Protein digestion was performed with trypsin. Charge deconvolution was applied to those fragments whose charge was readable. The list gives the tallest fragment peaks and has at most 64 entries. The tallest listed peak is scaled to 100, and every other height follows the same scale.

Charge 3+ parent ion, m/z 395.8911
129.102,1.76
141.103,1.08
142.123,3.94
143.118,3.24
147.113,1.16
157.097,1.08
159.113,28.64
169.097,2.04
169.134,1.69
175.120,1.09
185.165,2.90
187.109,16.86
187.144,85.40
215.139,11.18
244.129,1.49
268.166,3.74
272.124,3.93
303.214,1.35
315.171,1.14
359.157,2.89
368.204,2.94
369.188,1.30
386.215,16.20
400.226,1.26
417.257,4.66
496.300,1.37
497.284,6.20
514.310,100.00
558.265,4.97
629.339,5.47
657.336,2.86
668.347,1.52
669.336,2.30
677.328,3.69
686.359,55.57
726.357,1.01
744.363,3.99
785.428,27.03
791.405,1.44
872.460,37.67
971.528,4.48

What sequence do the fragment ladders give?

Neutral precursor mass: 1184.651 Da, from m/z 395.8911 at charge 3+.

Reading from the C-terminal end, the y series starts at water plus a proton (19.018):
y1 147.113: +128.095 = K
y2 303.214: +156.101 = R
y3 417.257: +114.043 = N
y4 514.310: +97.053 = P
y5 629.339: +115.029 = D
y6 686.359: +57.020 = G
y7 785.428: +99.069 = V
y8 872.460: +87.032 = S
y9 971.528: +99.068 = V
Step from the final y ion to the whole peptide (MH+): 214.13 = possibly L/I + T (order not shown)

From these steps alone: <214.13>VSVGDPNRK.

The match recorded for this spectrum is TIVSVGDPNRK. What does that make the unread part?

TI weighs 214.132, for the gap of 214.13.
Peptide mass: 1184.651 Da (calculated).

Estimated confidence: confident
Peak annotations: y1-H2O at 129.102 | y1 at 147.113 | VG internal at 157.097 | VS-CO internal at 159.113 | VS-H2O internal at 169.097 | VS internal at 187.109 | a2 at 187.144 | b2 at 215.139 | SVG internal at 244.129 | VGD internal at 272.124 | y2 at 303.214 | y5++ at 315.171 | SVGD internal at 359.157 | PNR internal at 368.204 | y3-NH3 at 400.226 | y3 at 417.257 | y4-H2O at 496.300 | y4-NH3 at 497.284 | y4 at 514.310 | y5 at 629.339 | y6-H2O at 668.347 | y6-NH3 at 669.336 | y6 at 686.359 | y7 at 785.428 | y8 at 872.460 | y9 at 971.528